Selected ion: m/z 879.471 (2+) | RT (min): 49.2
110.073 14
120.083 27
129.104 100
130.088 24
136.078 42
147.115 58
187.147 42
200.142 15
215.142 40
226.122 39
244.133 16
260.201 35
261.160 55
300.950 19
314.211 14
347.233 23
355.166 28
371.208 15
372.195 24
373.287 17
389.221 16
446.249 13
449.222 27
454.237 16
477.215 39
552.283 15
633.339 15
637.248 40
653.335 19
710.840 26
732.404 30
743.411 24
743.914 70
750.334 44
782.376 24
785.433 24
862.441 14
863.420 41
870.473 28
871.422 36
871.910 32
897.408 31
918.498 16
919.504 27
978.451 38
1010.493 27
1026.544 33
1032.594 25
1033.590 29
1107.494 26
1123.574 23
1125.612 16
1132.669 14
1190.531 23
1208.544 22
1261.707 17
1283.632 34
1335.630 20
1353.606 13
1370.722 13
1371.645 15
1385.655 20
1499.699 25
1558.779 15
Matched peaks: immonium F (120.083), y(1)-H2O (129.104), y(1)-NH3 (130.088), immonium Y (136.078), y(1) (147.115), b(2) (200.142), y(2) (260.201), y(3) (373.287), y(11)-H2O 2+ (633.339), b(8) (732.404), b(9)-NH3 (862.441), precursor-H2O 2+ (870.473), y(8) (1026.544), y(9) (1125.612), y(12) (1370.722), b(13) (1385.655)
Candidates:
1. KATSSSAVFNYNDILK, probability 90%
Theoretical neutral mass: 1756.8996 Da | Explained intensity: 28% | Protein match: LytR family transcriptional regulator (CNY62_05840, A0A1D2L3G1) | Order not shown by the fragments: K1-A2, T3-S4, S5-A7, F9-D13

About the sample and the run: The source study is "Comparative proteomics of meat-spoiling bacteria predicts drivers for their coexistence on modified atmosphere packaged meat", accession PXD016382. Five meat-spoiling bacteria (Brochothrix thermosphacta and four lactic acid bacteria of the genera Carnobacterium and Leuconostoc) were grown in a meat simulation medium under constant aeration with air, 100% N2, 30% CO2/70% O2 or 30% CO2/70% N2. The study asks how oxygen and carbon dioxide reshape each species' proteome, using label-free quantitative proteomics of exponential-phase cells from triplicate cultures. Conditions of this sample: material: bacterial cells; medium: meat simulation medium; time: exponential growth phase. The protease here was trypsin. The spectra come from Q Exactive HF-X, and fragmentation was by HCD.